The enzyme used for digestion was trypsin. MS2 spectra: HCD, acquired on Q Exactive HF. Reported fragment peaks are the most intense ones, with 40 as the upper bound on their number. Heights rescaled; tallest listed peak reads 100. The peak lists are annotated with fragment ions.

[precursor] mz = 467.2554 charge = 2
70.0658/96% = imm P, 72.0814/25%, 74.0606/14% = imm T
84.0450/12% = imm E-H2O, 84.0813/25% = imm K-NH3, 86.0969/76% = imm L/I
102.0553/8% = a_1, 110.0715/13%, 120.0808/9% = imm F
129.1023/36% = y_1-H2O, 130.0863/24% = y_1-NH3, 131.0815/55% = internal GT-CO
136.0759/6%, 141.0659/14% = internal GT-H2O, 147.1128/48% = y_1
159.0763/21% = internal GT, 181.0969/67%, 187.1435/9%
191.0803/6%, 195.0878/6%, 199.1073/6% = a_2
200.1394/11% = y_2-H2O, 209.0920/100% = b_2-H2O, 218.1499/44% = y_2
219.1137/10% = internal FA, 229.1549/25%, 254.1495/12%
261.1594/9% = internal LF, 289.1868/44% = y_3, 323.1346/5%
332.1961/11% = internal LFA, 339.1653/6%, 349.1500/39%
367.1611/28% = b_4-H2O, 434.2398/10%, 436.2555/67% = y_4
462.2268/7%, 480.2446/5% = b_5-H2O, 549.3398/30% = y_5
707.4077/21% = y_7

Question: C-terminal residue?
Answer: Lysine, written K.

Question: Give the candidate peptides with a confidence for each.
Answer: EPGTLFAAK
P(correct): 99%

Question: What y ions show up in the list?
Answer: y1, y2, y3, y4, y5 and y7.

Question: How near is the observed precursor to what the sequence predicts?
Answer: With a calculated m/z of 467.2556, the error comes to -0.5 ppm.

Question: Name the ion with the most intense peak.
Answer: The annotation at m/z 209.0920 is b_2-H2O, which stands for the first 2 residues (EP), charge 1+ after loss of water.